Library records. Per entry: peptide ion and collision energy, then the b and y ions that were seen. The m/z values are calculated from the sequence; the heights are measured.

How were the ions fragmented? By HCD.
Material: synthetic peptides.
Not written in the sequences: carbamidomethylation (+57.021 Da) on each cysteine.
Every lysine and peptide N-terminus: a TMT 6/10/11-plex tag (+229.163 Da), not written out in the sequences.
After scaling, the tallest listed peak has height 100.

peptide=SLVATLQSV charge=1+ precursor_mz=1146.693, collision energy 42
(118.086) 1 y1
(317.202) 90 b1
(430.286) 100 b2
(529.355) 68 b3
(600.392) 51 b4
(701.440) 18 b5
(814.524) 2 b6

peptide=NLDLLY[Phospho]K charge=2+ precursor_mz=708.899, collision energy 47
(344.213) 66 b1
(376.276) 27 y1
(457.297) 16 b2
(572.324) 100 b3
(619.305) 13 y2
(685.408) 22 b4
(732.389) 6 y3
(798.492) 9 b5
(845.474) 6 y4
(960.500) 2 y5

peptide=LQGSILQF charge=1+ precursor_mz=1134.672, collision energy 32
(294.145) 2 y2
(343.254) 32 b1
(471.313) 43 b2
(528.334) 21 b3
(615.366) 97 b4
(728.450) 100 b5
(792.425) 3 y7
(841.534) 91 b6
(969.593) 61 b7

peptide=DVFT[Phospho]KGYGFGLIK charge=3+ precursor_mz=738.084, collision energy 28
(345.197) 22 b1
(376.276) 27 y1
(444.266) 8 b2
(489.360) 17 y2
(565.307) 11 b5++
(591.334) 9 b3
(593.817) 14 b6++
(659.465) 25 y4
(675.349) 49 b7++
(703.860) 9 b8++
(720.953) 100 y9++
(777.394) 11 b9++
(805.905) 5 b10++
(862.447) 8 b11++
(863.555) 22 y6
(918.989) 6 b12++
(934.528) 8 y12++
(1083.640) 15 y8

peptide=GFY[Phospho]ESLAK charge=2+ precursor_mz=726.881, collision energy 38
(287.192) 55 b1
(376.276) 100 y1
(434.260) 42 b2
(447.313) 70 y2
(560.397) 27 y3
(647.429) 50 y4
(677.290) 21 b3
(776.472) 22 y5
(806.332) 38 b4
(893.364) 23 b5
(1006.448) 24 b6
(1019.501) 12 y6
(1077.486) 31 b7
(1166.570) 11 y7

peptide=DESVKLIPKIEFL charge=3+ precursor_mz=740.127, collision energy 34
(132.102) 2 y1
(279.170) 2 y2
(345.197) 11 b1
(474.240) 9 b2
(488.307) 3 y6++
(509.303) 28 b5++
(561.272) 5 b3
(565.845) 64 b6++
(622.387) 100 b7++
(660.340) 6 b4
(780.020) 4 y9++
(829.555) 5 y10++
(873.071) 6 y11++
(878.555) 3 y5
(937.592) 8 y12++
(970.605) 4 b11++
(975.608) 69 y6
(1088.692) 12 y7
(1130.682) 7 b6
(1201.776) 3 y8
(1243.766) 12 b7

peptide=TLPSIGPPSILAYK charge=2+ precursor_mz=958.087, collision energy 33
(331.218) 50 b1
(376.276) 25 y1
(444.302) 100 b2
(510.818) 1 y7++
(539.339) 25 y2
(541.355) 3 b3
(559.345) 17 y8++
(587.855) 3 y9++
(610.376) 27 y3
(628.387) 24 b4
(723.460) 26 y4
(736.440) 14 y12++
(741.471) 34 b5
(792.982) 6 y13++
(798.492) 33 b6
(836.544) 5 y5
(895.545) 2 b7
(923.576) 4 y6
(1020.629) 9 y7
(1079.630) 3 b9
(1117.682) 33 y8
(1174.703) 46 y9
(1192.714) 5 b10
(1287.787) 6 y10
(1305.798) 5 b11
(1374.819) 4 y11
(1376.835) 4 b12
(1471.872) 27 y12
(1539.898) 2 b13
(1584.956) 2 y13

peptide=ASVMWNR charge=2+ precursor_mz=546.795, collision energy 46
(175.119) 95 y1
(289.162) 12 y2
(301.207) 32 b1
(388.239) 85 b2
(475.241) 8 y3
(487.308) 100 b3
(606.282) 7 y4
(618.348) 49 b4
(705.350) 3 y5
(792.382) 6 y6
(804.428) 2 b5